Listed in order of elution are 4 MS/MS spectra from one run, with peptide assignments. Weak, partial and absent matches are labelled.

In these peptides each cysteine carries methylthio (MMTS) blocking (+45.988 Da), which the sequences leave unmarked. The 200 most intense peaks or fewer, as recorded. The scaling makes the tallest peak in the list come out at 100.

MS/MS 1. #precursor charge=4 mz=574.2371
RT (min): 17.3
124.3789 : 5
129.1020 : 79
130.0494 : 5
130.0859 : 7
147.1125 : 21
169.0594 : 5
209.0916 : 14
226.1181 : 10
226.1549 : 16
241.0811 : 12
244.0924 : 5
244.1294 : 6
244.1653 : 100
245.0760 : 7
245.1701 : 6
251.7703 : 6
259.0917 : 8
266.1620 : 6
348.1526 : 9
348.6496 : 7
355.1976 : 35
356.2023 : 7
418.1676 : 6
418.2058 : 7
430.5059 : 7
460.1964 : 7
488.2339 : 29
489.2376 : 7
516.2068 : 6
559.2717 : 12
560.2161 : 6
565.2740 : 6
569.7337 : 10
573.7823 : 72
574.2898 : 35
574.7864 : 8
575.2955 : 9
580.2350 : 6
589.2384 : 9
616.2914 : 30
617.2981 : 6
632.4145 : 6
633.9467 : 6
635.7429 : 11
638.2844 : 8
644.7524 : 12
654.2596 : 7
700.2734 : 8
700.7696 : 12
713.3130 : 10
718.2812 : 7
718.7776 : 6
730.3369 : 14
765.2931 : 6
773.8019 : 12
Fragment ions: 147.1125 y1+; 244.1653 y2+; 488.2339 y4+; 559.2717 y5+; 616.2914 y6+; 730.3369 y7+; 244.1294 b2+; 638.2844 b5+; 589.2384 b9++; 718.2812 b11++; 560.2161 b13+++; 129.1020 y1-H2O+; 130.0859 y1-NH3+; 226.1549 y2-H2O+; 355.1976 y3-H2O+; 713.3130 y7-NH3+; 226.1181 b2-H2O+; 580.2350 b9-H2O++; 644.7524 b10-H2O++; 773.8019 b12-H2O++; 569.7337 p-H2O++++; 241.0811 internal-EE-H2O; 244.0924 internal-EN; 245.0760 internal-DE; 259.0917 internal-EE; 266.1620 internal-HK; 245.1701 y2+ isotope; 356.2023 y3-H2O+ isotope; 489.2376 y4+ isotope; 617.2981 y6+ isotope; 718.7776 b11++ isotope
Proposed peptides:
#1 DKEQHKEEEEEENGADEPK with an aluminium ion in place of three protons (+23.958 Da) (unlocalised) (90%)

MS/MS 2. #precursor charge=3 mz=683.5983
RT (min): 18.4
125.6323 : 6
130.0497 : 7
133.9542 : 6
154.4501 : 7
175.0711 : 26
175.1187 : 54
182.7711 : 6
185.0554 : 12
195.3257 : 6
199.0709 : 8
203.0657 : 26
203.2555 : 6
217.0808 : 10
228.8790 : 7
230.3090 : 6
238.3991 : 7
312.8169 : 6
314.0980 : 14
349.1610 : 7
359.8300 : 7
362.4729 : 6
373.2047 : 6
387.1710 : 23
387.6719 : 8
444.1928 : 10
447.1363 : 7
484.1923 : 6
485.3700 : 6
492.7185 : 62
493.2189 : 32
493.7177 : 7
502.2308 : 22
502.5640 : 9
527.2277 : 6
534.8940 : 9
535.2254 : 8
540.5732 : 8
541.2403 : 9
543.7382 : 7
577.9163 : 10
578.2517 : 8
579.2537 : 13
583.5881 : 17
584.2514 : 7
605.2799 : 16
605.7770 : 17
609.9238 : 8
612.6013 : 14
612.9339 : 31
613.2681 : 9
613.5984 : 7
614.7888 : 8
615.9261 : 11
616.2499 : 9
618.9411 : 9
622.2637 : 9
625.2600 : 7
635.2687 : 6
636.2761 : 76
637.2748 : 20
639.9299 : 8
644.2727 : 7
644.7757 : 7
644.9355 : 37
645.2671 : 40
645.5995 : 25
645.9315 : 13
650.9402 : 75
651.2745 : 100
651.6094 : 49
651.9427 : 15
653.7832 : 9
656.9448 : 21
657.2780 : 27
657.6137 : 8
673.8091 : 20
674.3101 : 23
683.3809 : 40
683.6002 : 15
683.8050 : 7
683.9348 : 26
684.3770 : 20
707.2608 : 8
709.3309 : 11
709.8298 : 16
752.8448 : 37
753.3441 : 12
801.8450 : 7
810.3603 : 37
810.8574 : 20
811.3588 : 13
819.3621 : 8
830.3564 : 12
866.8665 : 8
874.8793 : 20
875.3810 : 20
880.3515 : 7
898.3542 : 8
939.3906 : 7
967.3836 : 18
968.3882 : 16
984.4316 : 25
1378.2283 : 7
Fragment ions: 175.1187 y1+; 579.2537 y5+; 636.2761 y6+; 387.1710 y7++; 830.3564 y8+; 444.1928 y9++; 984.4316 y10+; 492.7185 y10++; 616.2499 y17+++; 967.3836 y18++; 203.0657 b2+; 447.1363 b4+; 707.2608 b13++; 527.2277 y11-H3PO4++; 605.2799 y12-H3PO4++; 673.8091 y13-H3PO4++; 709.3309 y14-H3PO4++; 752.8448 y15-H3PO4++; 810.3603 y16-H3PO4++; 874.8793 y17-H3PO4++; 185.0554 b2-H2O+; 314.0980 b3-H2O+; 880.3515 b8-H2O+; 484.1923 b9-H3PO4++; 175.0711 a2+; 650.9402 p-H3PO4+++; 683.6002 p+++; 199.0709 internal-SE-H2O; 217.0808 internal-SE; 349.1610 internal-PGGH; 387.6719 y7++ isotope; 493.2189 y10++ isotope; 493.7177 y10++ 2nd isotope; 605.7770 y12-H3PO4++ isotope; 637.2748 y6+ isotope; 651.2745 p-H3PO4+++ isotope; 651.6094 p-H3PO4+++ 2nd isotope; 651.9427 p-H3PO4+++ 3rd isotope; 674.3101 y13-H3PO4++ isotope; 683.9348 p+++ isotope; 709.8298 y14-H3PO4++ isotope; 753.3441 y15-H3PO4++ isotope; 810.8574 y16-H3PO4++ isotope; 811.3588 y16-H3PO4++ 2nd isotope; 875.3810 y17-H3PO4++ isotope
Proposed peptides:
#1 DSEDSAHRS(ph)PGGHGSAMDR (98%)

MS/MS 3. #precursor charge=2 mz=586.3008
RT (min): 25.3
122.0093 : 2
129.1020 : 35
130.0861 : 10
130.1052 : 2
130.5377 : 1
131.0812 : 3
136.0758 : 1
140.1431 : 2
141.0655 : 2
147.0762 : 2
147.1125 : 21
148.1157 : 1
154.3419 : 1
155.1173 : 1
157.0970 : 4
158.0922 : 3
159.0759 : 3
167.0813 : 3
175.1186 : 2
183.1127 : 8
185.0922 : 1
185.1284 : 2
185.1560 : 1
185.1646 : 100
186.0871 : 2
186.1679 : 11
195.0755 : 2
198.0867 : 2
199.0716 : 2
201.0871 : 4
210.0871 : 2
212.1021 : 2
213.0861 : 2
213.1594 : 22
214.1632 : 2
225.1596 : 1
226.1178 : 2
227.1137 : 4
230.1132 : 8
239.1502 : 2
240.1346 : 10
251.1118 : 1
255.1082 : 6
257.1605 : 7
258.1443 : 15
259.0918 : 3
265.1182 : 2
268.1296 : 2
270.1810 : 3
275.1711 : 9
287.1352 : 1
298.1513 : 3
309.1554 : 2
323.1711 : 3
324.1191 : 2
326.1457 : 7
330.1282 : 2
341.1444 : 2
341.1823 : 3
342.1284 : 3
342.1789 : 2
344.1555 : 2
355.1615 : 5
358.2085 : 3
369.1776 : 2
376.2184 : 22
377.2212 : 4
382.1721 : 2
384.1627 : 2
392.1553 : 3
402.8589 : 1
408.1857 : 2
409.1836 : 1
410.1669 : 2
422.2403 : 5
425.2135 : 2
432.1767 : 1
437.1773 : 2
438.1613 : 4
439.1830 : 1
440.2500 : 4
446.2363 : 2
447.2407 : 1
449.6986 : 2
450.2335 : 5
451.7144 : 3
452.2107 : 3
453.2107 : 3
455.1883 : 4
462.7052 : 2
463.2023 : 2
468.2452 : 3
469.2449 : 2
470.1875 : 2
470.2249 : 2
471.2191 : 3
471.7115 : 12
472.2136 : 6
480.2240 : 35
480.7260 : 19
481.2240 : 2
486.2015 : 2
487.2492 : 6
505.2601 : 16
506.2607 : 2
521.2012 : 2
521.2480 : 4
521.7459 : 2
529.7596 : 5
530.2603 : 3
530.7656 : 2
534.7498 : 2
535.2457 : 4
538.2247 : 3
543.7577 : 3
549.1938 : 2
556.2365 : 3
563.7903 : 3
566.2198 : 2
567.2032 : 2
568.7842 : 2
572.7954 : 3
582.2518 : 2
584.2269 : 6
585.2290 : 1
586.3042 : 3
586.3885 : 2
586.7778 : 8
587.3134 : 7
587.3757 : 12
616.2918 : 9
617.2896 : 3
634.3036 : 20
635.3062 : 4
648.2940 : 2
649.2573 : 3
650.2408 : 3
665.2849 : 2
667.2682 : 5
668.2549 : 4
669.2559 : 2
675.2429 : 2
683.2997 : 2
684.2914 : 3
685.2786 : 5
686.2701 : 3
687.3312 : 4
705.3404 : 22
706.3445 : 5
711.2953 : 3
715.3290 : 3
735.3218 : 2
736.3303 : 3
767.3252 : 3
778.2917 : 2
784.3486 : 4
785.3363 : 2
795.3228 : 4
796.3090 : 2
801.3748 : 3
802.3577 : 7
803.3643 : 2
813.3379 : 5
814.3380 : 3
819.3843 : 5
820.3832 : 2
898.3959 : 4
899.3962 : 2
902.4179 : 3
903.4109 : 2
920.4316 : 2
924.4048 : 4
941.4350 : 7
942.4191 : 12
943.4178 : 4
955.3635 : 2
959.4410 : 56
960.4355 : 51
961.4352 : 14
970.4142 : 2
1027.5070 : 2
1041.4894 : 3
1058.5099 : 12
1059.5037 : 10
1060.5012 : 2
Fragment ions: 147.1125 y1+; 275.1711 y2+; 376.2184 y3+; 505.2601 y4+; 634.3036 y5+; 705.3404 y6+; 819.3843 y7+; 902.4179 y8+; 451.7144 y8++; 959.4410 y9+; 480.2240 y9++; 1058.5099 y10+; 529.7596 y10++; 213.1594 b2+; 270.1810 b3+; 129.1020 y1-H2O+; 130.0861 y1-NH3+; 257.1605 y2-H2O+; 258.1443 y2-NH3+; 358.2085 y3-H2O+; 487.2492 y4-H2O+; 616.2918 y5-H2O+; 687.3312 y6-H2O+; 801.3748 y7-H2O+; 802.3577 y7-NH3+; 941.4350 y9-H2O+; 942.4191 y9-NH3+; 471.2191 y9-H2O++; 471.7115 y9-NH3++; 1041.4894 y10-NH3+; 521.2480 y10-NH3++; 450.2335 b5-NH3+; 185.1646 a2+; 586.3042 p++; 141.0655 internal-GT(-h2o); 157.0970 internal-VG; 158.0922 internal-NA-CO; 186.0871 internal-NA; 198.0867 internal-T(-h2o)N; 201.0871 internal-AE; 212.1021 internal-TQ-H2O; 230.1132 internal-TQ; 240.1346 internal-VGT(-h2o); 255.1082 internal-GT(-h2o)N; 259.0918 internal-EE; 326.1457 internal-GT(-h2o)NA; 330.1282 internal-AEE; 130.1052 y1-H2O+ isotope; 148.1157 y1+ isotope; 186.1679 a2+ isotope; 214.1632 b2+ isotope; 377.2212 y3+ isotope; 472.2136 y9-NH3++ isotope; 480.7260 y9++ isotope; 481.2240 y9++ 2nd isotope; 506.2607 y4+ isotope; 521.7459 y10-NH3++ isotope; 530.2603 y10++ isotope; 530.7656 y10++ 2nd isotope; 617.2896 y5-H2O+ isotope; 635.3062 y5+ isotope; 706.3445 y6+ isotope; 803.3643 y7-NH3+ isotope; 820.3832 y7+ isotope; 943.4178 y9-NH3+ isotope
Proposed peptides:
#1 IVGT(-h2o)NAEETQK (90%)

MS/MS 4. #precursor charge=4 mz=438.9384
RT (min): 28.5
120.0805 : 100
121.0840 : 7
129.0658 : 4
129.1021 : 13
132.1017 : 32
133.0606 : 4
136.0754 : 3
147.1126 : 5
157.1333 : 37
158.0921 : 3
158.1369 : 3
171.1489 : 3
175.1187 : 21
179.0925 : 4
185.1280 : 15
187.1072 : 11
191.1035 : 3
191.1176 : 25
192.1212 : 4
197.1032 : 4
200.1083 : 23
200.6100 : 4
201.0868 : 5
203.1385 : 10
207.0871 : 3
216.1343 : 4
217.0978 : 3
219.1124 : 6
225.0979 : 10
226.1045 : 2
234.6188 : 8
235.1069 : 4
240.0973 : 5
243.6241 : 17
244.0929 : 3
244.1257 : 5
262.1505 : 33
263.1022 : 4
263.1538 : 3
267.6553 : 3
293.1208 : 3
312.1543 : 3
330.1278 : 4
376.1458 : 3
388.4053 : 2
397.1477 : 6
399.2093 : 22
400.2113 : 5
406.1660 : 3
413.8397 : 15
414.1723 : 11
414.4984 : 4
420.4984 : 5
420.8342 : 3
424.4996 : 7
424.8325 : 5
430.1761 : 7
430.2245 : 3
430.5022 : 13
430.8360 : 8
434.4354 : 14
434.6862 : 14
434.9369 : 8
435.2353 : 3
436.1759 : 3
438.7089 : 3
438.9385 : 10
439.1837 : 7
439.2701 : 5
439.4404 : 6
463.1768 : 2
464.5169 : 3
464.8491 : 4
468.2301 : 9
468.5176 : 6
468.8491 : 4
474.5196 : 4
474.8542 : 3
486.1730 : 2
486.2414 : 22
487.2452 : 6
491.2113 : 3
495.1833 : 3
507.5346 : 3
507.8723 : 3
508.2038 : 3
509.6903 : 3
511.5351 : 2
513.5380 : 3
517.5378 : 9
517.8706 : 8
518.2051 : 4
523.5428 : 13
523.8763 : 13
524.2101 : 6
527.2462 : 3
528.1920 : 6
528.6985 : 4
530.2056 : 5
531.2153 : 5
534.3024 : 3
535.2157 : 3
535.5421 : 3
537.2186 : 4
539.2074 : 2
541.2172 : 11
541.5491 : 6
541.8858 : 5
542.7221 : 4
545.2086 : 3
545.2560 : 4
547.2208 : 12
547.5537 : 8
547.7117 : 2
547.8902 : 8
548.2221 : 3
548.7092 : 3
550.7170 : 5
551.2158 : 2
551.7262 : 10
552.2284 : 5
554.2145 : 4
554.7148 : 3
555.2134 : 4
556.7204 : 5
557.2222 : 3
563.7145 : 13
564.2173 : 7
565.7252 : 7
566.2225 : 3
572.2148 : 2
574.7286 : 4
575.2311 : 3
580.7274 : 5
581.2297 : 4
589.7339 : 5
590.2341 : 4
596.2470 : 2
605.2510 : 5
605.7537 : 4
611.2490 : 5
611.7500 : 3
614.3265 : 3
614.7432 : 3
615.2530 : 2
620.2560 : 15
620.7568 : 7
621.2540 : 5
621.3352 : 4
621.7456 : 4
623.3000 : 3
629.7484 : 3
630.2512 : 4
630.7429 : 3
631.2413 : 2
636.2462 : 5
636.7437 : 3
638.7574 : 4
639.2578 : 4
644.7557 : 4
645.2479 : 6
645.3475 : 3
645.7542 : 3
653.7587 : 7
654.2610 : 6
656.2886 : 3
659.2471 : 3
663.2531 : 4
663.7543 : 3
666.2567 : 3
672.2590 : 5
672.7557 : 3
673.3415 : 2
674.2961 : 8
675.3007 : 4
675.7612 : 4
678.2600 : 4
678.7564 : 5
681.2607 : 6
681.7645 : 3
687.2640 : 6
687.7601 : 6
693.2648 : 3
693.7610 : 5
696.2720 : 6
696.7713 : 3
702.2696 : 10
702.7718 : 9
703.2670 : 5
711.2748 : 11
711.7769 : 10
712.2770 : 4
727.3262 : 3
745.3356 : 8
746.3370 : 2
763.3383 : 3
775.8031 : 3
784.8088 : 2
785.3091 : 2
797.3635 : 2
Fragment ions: none made
Proposed peptides: no reliable match

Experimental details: Sample: Marchantia polymorpha. Digestion enzyme: trypsin. Run on Orbitrap Exploris 480, fragmented with HCD.